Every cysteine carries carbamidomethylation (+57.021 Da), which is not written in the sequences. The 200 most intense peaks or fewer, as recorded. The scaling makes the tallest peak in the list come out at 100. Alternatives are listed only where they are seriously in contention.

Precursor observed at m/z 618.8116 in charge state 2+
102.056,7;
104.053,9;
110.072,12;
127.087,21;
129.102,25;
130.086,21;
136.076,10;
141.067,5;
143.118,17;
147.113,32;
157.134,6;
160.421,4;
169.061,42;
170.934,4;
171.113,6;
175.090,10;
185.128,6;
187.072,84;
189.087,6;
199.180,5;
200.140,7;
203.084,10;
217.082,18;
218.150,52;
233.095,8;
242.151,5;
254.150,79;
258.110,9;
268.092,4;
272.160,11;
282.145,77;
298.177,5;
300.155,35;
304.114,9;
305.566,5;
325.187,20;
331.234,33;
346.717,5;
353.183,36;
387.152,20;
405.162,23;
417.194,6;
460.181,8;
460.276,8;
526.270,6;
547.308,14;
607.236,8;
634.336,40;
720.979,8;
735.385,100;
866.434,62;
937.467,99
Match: EGIAMTSSEIAK (99%)
Modified residues: none; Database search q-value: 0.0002; Source protein: Ion-translocating oxidoreductase complex subunit D (nqrB, S5ZM51)
Peak identities: 735.385 y7, 937.467 y9, 187.072 b2, 282.145 b3-H2O, 866.434 y8, 218.150 y2, 169.061 b2-H2O, 634.336 y6, 353.183 b4-H2O, 300.155 b3, 331.234 y3, 147.113 y1, 129.102 y1-H2O, 405.162 int TSSE, 130.086 y1-NH3, 217.082 int SE, 143.118 int GI-CO, 547.308 y5, 272.160 a3, 203.084 int AM, 175.090 int AM-CO, 104.053 imm. M, 304.114 int SSE, 233.095 int MT, 460.276 y4, 102.056 a1, 200.140 y2-H2O, 189.087 int TS, 157.134 int IA-CO, 185.128 int IA, 171.113 int GI, 242.151 int GIA

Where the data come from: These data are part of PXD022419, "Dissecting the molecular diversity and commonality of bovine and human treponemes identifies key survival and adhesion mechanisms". Recorded for this sample: organism: Treponema pedis; material: cell pellet. Proteins were digested with trypsin. The spectra were recorded on Q Exactive.